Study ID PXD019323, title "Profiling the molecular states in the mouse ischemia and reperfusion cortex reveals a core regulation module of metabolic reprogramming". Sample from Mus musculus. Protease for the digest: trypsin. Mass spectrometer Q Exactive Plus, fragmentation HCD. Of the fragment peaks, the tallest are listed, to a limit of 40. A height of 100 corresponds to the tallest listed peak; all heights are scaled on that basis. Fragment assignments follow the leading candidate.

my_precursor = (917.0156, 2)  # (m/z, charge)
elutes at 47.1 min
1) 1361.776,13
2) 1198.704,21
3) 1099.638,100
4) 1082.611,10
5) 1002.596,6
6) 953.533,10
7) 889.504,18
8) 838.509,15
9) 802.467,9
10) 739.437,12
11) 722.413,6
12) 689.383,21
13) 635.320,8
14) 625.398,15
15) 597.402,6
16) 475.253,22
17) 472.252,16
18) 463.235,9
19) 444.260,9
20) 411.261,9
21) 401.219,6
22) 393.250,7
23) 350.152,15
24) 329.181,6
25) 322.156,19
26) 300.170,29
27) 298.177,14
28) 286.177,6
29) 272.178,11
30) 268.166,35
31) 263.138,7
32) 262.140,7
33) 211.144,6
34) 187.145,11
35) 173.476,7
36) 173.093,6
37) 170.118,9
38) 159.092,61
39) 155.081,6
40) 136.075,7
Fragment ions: 1099.638 -> y9; 159.092 -> immonium W; 268.166 -> b3-H2O; 300.170 -> internal-LW; 475.253 -> y4; 1198.704 -> y10; 689.383 -> y5; 322.156 -> internal-WY-CO; 889.504 -> y7; 472.252 -> b4; 350.152 -> internal-WY; 625.398 -> internal-PLSLK[hydroxyisobutyryl]; 298.177 -> internal-PLS; 1361.776 -> y11; 739.437 -> internal-PLSLK[hydroxyisobutyryl]N; 272.178 -> internal-LW-CO; 1082.611 -> y9-NH3; 463.235 -> internal-LWY; 802.467 -> y6; 411.261 -> internal-PLSL; 444.260 -> a4; 635.320 -> b5; 263.138 -> internal-YV; 136.075 -> immonium Y; 262.140 -> y2; 401.219 -> internal-TLW; 211.144 -> internal-PL; 173.093 -> b2; 286.177 -> b3; 155.081 -> b2-H2O; 329.181 -> internal-K[hydroxyisobutyryl]N
Call: ATLWYVPLSLK[hydroxyisobutyryl]NVDK
Assignment confidence: 90%
Precursor mass error: +4.5 ppm | Intensity explained: 87% | Cleavages seen: 10 of 14 | Protein match: Cytosolic acyl coenzyme A thioester hydrolase (Acot7, Q91V12) | Position in protein: 159-173